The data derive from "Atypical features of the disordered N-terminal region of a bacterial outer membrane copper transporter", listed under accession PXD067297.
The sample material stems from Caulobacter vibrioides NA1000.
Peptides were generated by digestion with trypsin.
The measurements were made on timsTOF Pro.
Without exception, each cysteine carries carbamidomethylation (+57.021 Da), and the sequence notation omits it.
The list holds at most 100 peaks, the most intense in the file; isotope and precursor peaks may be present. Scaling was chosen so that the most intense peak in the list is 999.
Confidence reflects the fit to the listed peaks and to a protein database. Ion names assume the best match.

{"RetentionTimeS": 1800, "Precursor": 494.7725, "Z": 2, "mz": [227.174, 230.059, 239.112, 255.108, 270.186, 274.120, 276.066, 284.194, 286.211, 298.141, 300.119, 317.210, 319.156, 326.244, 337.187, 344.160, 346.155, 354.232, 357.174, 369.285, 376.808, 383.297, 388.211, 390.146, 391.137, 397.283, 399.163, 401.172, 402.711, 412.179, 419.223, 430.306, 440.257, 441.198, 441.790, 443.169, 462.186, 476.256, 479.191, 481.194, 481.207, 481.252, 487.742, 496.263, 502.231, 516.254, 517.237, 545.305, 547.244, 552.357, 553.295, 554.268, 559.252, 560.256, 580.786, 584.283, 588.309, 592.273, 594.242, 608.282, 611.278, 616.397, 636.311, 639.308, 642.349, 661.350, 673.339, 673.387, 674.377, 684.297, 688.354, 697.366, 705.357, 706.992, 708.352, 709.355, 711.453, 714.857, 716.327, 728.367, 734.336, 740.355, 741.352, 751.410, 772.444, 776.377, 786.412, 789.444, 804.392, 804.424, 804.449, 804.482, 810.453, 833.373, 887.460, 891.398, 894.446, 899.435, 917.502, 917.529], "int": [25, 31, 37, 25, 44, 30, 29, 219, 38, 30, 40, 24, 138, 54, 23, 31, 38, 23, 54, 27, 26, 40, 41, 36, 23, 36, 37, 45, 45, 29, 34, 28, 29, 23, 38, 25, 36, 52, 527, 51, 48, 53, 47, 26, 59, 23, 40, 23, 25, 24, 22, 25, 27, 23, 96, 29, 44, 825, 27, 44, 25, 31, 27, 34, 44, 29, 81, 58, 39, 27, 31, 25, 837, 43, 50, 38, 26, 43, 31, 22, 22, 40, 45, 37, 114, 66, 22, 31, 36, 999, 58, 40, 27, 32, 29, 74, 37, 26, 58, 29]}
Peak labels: 319.16 y3; 479.19 y4; 592.27 y5; 705.36 y6; 804.42 y7; 402.71 y7++; 917.50 y8; 284.19 b3; 397.28 b4; 786.41 y7-H2O; 369.29 a4; 227.17 internal LI; 274.12 internal IC; 326.24 internal IVL; 502.23 internal LICD
Top candidate: AIVLICDGK
Certainty: strong, 90%
Could also be: none close
Elemental formula: C43H77N11O13S
Mass error: -12.0 ppm
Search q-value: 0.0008
From protein: Multifunctional fatty acid oxidation complex subunit alpha FadJ (fadJ, A0A0H3CEI3)
Protein positions: 56-64
Residues whose order the peaks leave open: D7-K9